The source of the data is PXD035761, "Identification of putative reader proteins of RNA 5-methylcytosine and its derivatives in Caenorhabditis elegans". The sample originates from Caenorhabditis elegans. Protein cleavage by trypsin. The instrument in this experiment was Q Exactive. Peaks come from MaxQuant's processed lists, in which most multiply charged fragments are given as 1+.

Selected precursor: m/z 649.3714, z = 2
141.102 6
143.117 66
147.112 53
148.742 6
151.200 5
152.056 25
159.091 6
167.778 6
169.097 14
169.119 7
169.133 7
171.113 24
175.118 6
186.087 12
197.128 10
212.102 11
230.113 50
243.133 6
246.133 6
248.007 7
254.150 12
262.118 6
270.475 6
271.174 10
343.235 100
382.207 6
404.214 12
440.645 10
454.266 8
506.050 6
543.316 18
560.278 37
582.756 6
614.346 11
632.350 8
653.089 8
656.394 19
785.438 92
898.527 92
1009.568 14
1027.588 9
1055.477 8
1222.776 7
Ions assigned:
y1	147.112
y3	343.235
y5	543.316
y6	656.394
y7	785.438
y8	898.527
b2	171.113
y4-18	454.266
y9-17	1009.568
b3-18	254.150
b4-18	382.207
a2	143.117
int(PV-28)	169.133
int(PV)	197.128
int(TQ-18)	212.102
int(TQ)	230.113
int(LE)	243.133
Peptide: GLTQLELAEPVK
Probability: 99%
Monoisotopic mass: 1296.7289 Da | Explained intensity: 70% | Backbone bonds with an ion: 7 of 11 | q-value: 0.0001 | Measured neutral mass: 1296.728 Da